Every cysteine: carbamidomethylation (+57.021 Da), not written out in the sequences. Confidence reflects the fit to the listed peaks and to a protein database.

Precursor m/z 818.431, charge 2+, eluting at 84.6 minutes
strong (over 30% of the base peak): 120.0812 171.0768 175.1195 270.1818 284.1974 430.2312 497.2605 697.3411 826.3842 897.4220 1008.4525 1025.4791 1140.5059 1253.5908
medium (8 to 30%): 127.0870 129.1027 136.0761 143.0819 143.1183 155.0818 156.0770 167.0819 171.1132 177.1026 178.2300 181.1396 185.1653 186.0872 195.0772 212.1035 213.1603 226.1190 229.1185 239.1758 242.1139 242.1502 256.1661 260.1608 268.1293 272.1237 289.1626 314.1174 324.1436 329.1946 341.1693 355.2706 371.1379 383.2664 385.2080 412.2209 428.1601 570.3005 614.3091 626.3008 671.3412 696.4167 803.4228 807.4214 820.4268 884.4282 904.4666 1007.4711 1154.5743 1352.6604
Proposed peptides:
* LGLVLDQAEAEGVCR(+6) (prob. 0.99)
Mods: a heavy SILAC label on R15; Molecular formula: C62[13C]6H116N20O24S; Calculated mass: 1634.8393 Da; Backbone bonds with an ion: 12 of 14; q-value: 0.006; Organism: Homo sapiens; Measured neutral mass: 1634.847 Da; Residues whose order the peaks leave open: L1-G2, G12-V13
Ion assignments: 143.1183 a(2); 171.1132 b(2); 181.1396 y(1); 185.1653 internal LV-28; 213.1603 internal LV; 229.1185 internal LD; 270.1818 internal GLV; 272.1237 internal AEA; 284.1974 b(3); 324.1436 y(2)-17; 341.1693 y(2); 355.2706 a(4); 383.2664 b(4); 497.2605 y(4); 626.3008 y(5); 697.3411 y(6); 826.3842 y(7); 897.4220 y(8); 1007.4711 y(9)-18; 1008.4525 y(9)-17; 1025.4791 y(9); 1140.5059 y(10); 1253.5908 y(11); 1352.6604 y(12)

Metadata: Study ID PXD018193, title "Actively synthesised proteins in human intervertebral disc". Organism of origin: Homo sapiens. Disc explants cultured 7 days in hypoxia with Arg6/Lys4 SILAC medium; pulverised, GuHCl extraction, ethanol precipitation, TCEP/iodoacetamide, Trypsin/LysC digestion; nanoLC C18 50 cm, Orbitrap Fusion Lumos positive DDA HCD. Sample details: material: annulus fibrosus; clinical group: adolescent idiopathic scoliosis (young, non-degenerated); treatment: ex vivo explant culture with heavy arginine and lysine in hypoxia (1% oxygen); time: 7 days; medium: arginine- and lysine-free alpha-MEM with 10% dialysed FBS, Arg6 and Lys4. The protease used was trypsin. Spectra were acquired by HCD fragmentation; the instrument was Orbitrap Fusion Lumos.